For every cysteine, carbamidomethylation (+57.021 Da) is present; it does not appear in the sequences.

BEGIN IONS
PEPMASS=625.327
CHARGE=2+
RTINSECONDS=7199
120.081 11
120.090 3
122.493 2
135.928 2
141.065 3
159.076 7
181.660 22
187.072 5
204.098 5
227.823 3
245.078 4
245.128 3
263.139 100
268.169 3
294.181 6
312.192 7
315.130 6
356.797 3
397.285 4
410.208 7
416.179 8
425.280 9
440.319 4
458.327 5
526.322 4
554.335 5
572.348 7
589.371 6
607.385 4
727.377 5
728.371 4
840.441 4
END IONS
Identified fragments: y2 +PF = 263.14, y3 +F = 410.21, b2 +DA = 187.07, b3 +Q = 315.13, b4 +T = 416.18, b8 = 840.44, y2-H2O = 245.13, a2 = 159.08, PTL-H2O internal = 294.18, PTL internal = 312.19, PTLLF internal = 572.35, imm(F) = 120.08
Proposed sequence: DAQTPTLLFPF
Estimated confidence: confident
Modified residues: none; Molecular formula: C60H88N12O17; Calculated mass: 1248.6390 Da; From protein: Probable fatty acid synthase Fas (Fatty acid synthetase) (fas, P95029); Residues: 2210-2220; Neutral mass: 1248.639 Da; Termini: one end was not made by the enzyme; Stretches of unproven order: D1-A2, P5-L8, P10-F11

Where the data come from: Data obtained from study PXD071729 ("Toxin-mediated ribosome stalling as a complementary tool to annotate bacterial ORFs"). The biological source of the sample is Mycobacterium tuberculosis H37Rv. Proteins were proteolysed with trypsin. Instrument = Orbitrap Eclipse.